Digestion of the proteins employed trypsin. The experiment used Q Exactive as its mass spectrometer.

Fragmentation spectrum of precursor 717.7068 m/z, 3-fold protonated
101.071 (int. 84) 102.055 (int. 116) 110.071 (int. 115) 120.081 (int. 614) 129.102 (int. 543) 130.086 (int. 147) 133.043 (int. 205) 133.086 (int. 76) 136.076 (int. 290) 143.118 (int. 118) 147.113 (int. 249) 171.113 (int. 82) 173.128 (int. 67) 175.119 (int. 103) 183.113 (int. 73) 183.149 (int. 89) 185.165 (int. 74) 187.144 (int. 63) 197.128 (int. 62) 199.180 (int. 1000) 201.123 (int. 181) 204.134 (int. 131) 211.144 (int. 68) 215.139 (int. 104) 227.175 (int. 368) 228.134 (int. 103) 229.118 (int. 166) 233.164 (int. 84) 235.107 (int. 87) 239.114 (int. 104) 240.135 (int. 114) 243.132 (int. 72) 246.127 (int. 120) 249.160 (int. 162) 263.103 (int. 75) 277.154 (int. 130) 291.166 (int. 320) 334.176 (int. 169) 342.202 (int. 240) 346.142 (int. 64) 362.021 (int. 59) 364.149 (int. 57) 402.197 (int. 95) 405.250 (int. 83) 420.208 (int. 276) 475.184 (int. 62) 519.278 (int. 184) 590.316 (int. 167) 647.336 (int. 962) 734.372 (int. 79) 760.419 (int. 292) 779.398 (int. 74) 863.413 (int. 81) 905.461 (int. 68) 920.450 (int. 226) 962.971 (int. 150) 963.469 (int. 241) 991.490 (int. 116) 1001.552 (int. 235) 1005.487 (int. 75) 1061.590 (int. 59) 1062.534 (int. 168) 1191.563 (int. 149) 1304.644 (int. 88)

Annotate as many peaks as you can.
y1 +K = 147.11; y2 +G = 204.13; y3 +S = 291.17; y4 +E = 420.21; y5 +V = 519.28; y7 +GA = 647.34; y8 +I = 760.42; y9 +C[Carbamidomethyl] = 920.45; y10 +A = 991.49; y11 +A = 1062.53; y12 +E = 1191.56; y13 +L = 1304.64; y17^2+ = 905.46; y18^2+ +D = 962.97; b2 +LL = 227.18; b3 +D = 342.20; b5 +FT = 590.32; y1-H2O = 129.10; y1-NH3 = 130.09; y4-H2O = 402.20; a2 = 199.18; int. IG-CO = 143.12; int. IG = 171.11; int. LD-CO = 201.12; int. LE-CO = 215.14; int. GAV = 228.13; int. LD = 229.12; int. DF-CO = 235.11; int. LE = 243.13; int. DF = 263.10; int. DFT-H2O = 346.14; int. DFT = 364.15; imm. E = 102.06; imm. F = 120.08; imm. C(cam) = 133.04; y18^2+ iso1 = 963.47

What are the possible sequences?
LLDFTEKLEAAC[Carbamidomethyl]IGAVESGK, high, 99%

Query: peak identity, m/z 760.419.
m/z 760.419 corresponds to y8, i.e. the last 8 residues (IGAVESGK), charge 1+.